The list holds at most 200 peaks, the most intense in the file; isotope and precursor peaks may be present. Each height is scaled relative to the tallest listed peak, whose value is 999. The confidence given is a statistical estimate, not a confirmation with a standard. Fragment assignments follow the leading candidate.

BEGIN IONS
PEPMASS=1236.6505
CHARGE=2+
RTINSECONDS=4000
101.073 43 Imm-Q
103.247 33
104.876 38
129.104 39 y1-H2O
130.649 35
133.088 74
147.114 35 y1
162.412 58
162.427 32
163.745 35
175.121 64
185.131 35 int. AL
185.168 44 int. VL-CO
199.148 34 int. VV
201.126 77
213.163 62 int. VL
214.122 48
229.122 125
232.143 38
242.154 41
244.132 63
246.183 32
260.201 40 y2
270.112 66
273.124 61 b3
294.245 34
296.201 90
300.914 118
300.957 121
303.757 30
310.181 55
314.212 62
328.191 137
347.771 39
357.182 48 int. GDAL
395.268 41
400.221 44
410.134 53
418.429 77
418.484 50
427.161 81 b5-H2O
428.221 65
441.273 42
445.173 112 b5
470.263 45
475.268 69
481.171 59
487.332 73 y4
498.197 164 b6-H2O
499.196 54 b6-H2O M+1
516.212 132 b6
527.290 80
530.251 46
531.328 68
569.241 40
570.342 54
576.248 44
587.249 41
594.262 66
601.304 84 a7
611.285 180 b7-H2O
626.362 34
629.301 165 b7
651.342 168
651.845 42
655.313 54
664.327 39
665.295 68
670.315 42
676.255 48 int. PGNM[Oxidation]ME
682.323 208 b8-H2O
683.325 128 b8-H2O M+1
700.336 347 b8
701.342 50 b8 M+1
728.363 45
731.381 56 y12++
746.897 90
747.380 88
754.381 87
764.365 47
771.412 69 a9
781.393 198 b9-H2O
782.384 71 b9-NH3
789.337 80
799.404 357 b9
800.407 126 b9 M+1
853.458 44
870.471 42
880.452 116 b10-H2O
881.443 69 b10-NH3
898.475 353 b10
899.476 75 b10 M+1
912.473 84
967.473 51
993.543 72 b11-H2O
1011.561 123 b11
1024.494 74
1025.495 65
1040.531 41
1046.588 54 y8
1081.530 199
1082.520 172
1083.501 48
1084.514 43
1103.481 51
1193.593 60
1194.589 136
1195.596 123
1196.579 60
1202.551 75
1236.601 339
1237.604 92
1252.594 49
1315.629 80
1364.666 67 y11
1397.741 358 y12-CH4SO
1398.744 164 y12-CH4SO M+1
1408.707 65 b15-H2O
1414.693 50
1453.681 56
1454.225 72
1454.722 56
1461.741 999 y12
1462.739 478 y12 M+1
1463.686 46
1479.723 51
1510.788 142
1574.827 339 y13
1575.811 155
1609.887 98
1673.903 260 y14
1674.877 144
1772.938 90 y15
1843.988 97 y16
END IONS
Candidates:
#1 SGQGDALAVVLPGNM[Oxidation]MELWQVLK (90%)
#2 SGQGDALAVVLPGNMM[Oxidation]ELWQVLK (5%)
Intensity explained: 53%
Bonds covered: 13 of 22
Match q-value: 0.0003
Measured neutral mass: 2471.286 Da

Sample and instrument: Experimental condition: material: bacterial cells; medium: meat simulation medium; time: exponential growth phase. The protease used was trypsin. The spectra come from Q Exactive HF-X, and fragmentation was by HCD.